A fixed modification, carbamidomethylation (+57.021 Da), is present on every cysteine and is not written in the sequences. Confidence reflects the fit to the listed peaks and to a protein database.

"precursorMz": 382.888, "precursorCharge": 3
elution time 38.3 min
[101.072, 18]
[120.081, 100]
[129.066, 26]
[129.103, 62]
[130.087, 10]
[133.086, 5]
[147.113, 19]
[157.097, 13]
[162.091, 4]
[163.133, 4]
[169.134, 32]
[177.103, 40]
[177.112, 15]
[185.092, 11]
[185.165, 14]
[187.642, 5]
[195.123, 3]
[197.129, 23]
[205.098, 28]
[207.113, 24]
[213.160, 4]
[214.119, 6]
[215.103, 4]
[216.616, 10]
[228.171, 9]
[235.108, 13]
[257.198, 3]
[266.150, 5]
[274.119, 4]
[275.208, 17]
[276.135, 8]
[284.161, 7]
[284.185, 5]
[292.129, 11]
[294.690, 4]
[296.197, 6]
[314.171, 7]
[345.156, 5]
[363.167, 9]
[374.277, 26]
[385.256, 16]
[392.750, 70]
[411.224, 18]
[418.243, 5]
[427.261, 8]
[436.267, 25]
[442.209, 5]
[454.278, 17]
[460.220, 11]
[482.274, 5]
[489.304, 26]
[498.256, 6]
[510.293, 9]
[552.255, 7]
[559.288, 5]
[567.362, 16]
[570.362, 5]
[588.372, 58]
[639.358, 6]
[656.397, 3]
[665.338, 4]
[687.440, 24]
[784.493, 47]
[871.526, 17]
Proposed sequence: AGFSPVVDVKK - confident
Modifications: none; Chemical formula: C53H87N13O15; Theoretical neutral mass: 1145.6445 Da; Measured neutral mass: 1145.642 Da; Stretches of unproven order: A1-G2
Interpreted peaks: 147.113 (y_1), 275.208 (y_2), 374.277 (y_3), 187.642 (y_3²⁺), 489.304 (y_4), 588.372 (y_5), 294.690 (y_5²⁺), 687.440 (y_6), 784.493 (y_7), 392.750 (y_7²⁺), 871.526 (y_8), 436.267 (y_8²⁺), 129.066 (b_2), 276.135 (b_3), 363.167 (b_4), 460.220 (b_5), 559.288 (b_6), 129.103 (y_1-H2O), 130.087 (y_1-NH3), 257.198 (y_2-H2O), 570.362 (y_5-H2O), 427.261 (y_8-H2O²⁺), 345.156 (b_4-H2O), 442.209 (b_5-H2O), 101.072 (a_2), 157.097 (SP-CO internal), 169.134 (PV-CO internal), 177.103 (GF-CO internal), 185.092 (SP internal), 197.129 (PV internal), 205.098 (GF internal), 207.113 (FS-CO internal), 215.103 (VD internal), 228.171 (VK internal), 235.108 (FS internal), 266.150 (SPV-H2O internal), 274.119 (GFS-H2O internal), 284.161 (SPV internal), 292.129 (GFS internal), 296.197 (PVV internal), 314.171 (VVD internal), 411.224 (PVVD internal), 510.293 (PVVDV internal), 120.081 (immonium F)

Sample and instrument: Derived from Homo sapiens. Recorded for this sample: strain: SH-SY5Y; material: cells; genotype: tetracycline-inducible TrkA expression, induced; treatment: NGF with and without cycloheximide, unstimulated control (SILAC mix); method: Q Exactive, triple SILAC labelling; extract: phosphopeptides, SCX fractionation and TiO2 enrichment; silac time points: 0 min, 120 min, 120 min with cycloheximide; fraction: SCX S02_S12. The method of fragmentation was HCD.